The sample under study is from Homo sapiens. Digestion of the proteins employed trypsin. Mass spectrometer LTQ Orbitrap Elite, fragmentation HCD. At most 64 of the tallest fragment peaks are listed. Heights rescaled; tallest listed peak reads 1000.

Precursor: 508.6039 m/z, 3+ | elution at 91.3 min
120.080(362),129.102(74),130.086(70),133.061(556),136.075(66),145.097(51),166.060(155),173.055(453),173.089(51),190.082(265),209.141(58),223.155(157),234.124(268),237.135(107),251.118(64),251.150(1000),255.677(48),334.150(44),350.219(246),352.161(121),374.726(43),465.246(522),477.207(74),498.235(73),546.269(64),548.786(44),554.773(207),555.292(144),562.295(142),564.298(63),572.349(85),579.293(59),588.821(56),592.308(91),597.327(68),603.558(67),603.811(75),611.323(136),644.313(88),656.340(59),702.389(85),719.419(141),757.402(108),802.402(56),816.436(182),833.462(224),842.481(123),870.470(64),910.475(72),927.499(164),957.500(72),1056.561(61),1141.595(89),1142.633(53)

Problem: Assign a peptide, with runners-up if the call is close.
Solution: LHVDPENFRLLGN
Confidence: 99%
Other candidates: n/a

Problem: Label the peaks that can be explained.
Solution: 120.08 -> imm. F | 133.06 -> y1 | 173.06 -> y2-NH3 | 190.08 -> y2 | 209.14 -> internal HV-CO | 223.16 -> a2 | 237.14 -> internal HV | 251.15 -> b2 | 350.22 -> b3 | 352.16 -> internal HVD | 465.25 -> b4 | 546.27 -> b9-NH3++ | 562.30 -> b5 | 572.35 -> y5 | 611.32 -> b10++ | 644.31 -> internal PENFR | 702.39 -> y6-NH3 | 719.42 -> y6 | 757.40 -> internal PENFRL | 816.44 -> y7-NH3 | 833.46 -> y7

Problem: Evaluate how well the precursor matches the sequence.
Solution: The mass error is +0.4 ppm, as the calculated m/z is 508.6037.

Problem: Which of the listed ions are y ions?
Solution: y1, y2, y5, y6 and y7.

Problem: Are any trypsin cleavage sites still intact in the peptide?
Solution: Missed sites: 1, after R9.

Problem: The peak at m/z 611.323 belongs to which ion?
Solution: m/z 611.323: b10++, the first 10 residues (LHVDPENFRL), charge 2+.